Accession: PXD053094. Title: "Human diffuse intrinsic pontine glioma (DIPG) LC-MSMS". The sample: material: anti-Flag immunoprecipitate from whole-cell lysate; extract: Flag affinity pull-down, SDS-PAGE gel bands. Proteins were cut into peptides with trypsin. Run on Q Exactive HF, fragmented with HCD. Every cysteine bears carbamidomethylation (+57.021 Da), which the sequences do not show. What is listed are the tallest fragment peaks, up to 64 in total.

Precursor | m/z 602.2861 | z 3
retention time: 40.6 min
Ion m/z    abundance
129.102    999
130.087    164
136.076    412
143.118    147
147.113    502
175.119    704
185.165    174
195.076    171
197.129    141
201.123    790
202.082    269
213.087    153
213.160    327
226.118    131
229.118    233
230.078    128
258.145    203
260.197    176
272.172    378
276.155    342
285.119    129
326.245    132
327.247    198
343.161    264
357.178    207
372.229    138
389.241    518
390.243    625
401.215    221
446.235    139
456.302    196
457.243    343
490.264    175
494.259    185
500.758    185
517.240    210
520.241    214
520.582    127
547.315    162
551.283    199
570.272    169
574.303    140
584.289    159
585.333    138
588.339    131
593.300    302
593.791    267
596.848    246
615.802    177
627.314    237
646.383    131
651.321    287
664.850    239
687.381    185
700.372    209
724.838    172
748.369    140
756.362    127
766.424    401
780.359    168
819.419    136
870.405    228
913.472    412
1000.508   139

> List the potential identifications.
DIQM[+15.9949]AETSPEGTKPER - near certain

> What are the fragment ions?
201.123 is a2+, 175.119 is y1+, 913.472 is y8+, 457.243 is y8++, 651.321 is y12++, 229.118 is b2+, 401.215 is y3+, 357.178 is b3+, 551.283 is y10++, 500.758 is y9++, 687.381 is y6+, 615.802 is y11++, 724.838 is y13++, 780.359 is y14-NH3++, 1000.508 is y9+

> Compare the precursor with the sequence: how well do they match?
By calculation the m/z is 602.2842, which means an error of +3.1 ppm.

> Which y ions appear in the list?
y1, y3, y6, y8, y9, y10, y11, y12 and y13.

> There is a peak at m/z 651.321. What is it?
The peak at m/z 651.321 is the ion y12++, which here means the last 12 residues (AETSPEGTKPER), charge 2+.